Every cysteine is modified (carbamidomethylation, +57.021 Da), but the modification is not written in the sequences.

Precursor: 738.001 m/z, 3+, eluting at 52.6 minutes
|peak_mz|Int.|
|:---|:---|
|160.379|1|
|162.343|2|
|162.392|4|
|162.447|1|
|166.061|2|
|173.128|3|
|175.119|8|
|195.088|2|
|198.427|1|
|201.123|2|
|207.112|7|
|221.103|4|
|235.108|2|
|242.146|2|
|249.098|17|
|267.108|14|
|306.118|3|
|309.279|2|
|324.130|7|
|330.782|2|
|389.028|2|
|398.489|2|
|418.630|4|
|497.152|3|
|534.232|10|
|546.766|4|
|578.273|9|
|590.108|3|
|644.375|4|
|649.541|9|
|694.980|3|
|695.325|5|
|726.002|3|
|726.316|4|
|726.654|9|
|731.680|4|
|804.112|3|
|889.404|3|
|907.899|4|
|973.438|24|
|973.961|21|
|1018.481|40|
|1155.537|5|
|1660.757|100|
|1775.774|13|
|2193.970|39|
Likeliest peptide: EHGIDPTGSYHGDSDLQLDR, fairly high
Modifications: none
Molecular formula: C92H138N28O36
Intensity explained: 61%
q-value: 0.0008
Observed mass: 2210.981 Da
Order not fixed by the main ion series: E1-H2, P6-Y10, G12-D15, L16-D19
Peaks accounted for:
175.119	y1
644.375	y5
1018.481	y9
1155.537	y10
578.273	y10^2+
1660.757	y15
1775.774	y16
973.438	y18^2+
267.108	b2
324.130	b3
249.098	b2-18
306.118	b3-18
534.232	b5-18
195.088	internal HG

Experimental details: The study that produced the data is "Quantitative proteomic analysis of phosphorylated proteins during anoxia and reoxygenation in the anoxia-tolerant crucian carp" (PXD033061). The sample is from Carassius carassius. The study asks how protein phosphorylation in the brain and liver of the anoxia-tolerant crucian carp changes during anoxia and reoxygenation. Fish were kept 5 days in normoxia, 5 days in anoxia, or 5 days in anoxia followed by 1 day of reoxygenation, and phosphopeptides were quantified label-free. This deposit holds only brain runs. Experimental condition: material: brain; extract: phosphopeptides (TiO2 enrichment). Digested with trypsin. The mass spectrometer used for acquisition was Q Exactive.